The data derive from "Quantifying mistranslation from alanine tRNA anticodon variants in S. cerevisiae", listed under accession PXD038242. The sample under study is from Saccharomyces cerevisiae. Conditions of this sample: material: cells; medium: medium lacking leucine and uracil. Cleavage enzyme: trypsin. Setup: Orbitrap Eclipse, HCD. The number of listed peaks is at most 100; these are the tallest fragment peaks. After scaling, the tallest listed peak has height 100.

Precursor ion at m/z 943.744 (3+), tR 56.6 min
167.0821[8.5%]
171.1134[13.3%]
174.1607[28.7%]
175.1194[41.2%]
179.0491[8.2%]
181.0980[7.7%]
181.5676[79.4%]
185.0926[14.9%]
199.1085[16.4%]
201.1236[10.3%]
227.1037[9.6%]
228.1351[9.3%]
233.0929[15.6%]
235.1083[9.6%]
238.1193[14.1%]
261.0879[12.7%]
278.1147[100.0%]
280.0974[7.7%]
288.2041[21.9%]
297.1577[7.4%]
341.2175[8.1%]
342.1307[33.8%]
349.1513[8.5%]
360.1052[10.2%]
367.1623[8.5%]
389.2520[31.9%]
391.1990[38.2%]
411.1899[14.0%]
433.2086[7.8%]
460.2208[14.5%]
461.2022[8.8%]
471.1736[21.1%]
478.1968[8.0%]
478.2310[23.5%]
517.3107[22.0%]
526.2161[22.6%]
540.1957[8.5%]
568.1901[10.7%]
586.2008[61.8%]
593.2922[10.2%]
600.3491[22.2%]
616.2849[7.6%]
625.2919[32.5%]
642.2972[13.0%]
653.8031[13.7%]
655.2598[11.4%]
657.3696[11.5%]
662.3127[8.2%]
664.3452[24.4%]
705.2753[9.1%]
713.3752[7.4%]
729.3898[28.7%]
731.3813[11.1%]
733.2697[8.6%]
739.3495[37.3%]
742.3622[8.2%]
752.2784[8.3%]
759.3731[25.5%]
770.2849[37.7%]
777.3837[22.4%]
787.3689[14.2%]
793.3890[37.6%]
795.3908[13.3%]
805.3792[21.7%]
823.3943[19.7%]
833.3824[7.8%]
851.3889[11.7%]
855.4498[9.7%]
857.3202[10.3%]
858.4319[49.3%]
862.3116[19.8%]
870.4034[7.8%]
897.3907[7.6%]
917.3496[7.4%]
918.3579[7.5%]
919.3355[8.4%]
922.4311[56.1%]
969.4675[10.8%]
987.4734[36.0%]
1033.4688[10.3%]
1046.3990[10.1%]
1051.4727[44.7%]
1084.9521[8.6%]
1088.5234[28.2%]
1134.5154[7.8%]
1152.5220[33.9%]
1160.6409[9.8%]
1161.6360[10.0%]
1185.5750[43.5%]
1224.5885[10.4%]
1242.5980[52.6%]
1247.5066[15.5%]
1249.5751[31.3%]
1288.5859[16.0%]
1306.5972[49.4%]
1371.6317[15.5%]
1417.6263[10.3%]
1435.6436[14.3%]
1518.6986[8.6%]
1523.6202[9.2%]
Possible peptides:
  YNLSPSPEDEDFEGPTEEEM[Oxidation]QTLR - 0.99
PTMs: oxidation on M20
Elemental formula: C119H177N29O49S
Calculated monoisotopic mass: 2828.1971 Da
Share of listed intensity explained: 63%
Bond coverage: 18 of 23
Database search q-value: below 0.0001
Source protein: Peptide transporter PTR2 (PTR2, P32901)
Taxon: Saccharomyces cerevisiae
Precursor neutral mass: 2828.210 Da
Assignments: [(175.1194, "y1"), (261.0879, "b2-NH3"), (278.1147, "b2"), (288.2041, "y2"), (342.1307, "int(PED)"), (360.1052, "int(DED)"), (389.2520, "y3"), (391.1990, "b3"), (411.1899, "int(PSPE)"), (460.2208, "b4-H2O"), (461.2022, "b4-NH3"), (471.1736, "int(PEDE)"), (478.2310, "b4"), (517.3107, "y4"), (526.2161, "int(PSPED)"), (586.2008, "int(PEDED)"), (593.2922, "y10-CH4SO^2"), (600.3491, "y5-CH4SO"), (616.2849, "y10-H2O^2"), (625.2919, "y10^2"), (653.8031, "y11^2"), (655.2598, "int(PSPEDE)"), (662.3127, "b6"), (664.3452, "y5"), (729.3898, "y6-CH4SO"), (733.2697, "int(PEDEDF)"), (759.3731, "b7"), (793.3890, "y6"), (858.4319, "y7-CH4SO"), (870.4034, "b8-H2O"), (922.4311, "y7"), (987.4734, "y8-CH4SO"), (1033.4688, "y8-H2O"), (1051.4727, "y8"), (1088.5234, "y9-CH4SO"), (1134.5154, "y9-H2O"), (1152.5220, "y9"), (1185.5750, "y10-CH4SO"), (1242.5980, "y11-CH4SO"), (1247.5066, "b11"), (1249.5751, "y10"), (1288.5859, "y11-H2O"), (1306.5972, "y11"), (1417.6263, "y12-H2O"), (1435.6436, "y12"), (1523.6202, "b13")]